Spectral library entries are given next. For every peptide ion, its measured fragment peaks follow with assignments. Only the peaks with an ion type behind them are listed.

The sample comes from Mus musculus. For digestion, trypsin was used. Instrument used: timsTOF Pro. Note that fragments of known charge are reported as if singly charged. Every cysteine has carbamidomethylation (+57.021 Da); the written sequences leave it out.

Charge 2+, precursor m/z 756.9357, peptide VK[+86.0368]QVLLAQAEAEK
286.2122 2 a2
314.2085 13 b2
442.2662 15 b3
476.2388 2 y4
541.3315 8 b4
547.2675 4 y5
600.3380 5 y11^2
637.3874 2 b5-17
654.4230 9 b5
658.2982 2 y6-17
675.3336 5 y6
746.3682 13 y7
767.4993 13 b6
838.5383 8 b7
859.4554 18 y8
972.5406 14 y9
1037.6407 2 b9
1071.6049 9 y10
1199.6644 14 y11
1413.7999 13 y12
1512.8661 100 prec
ID confidence: 90%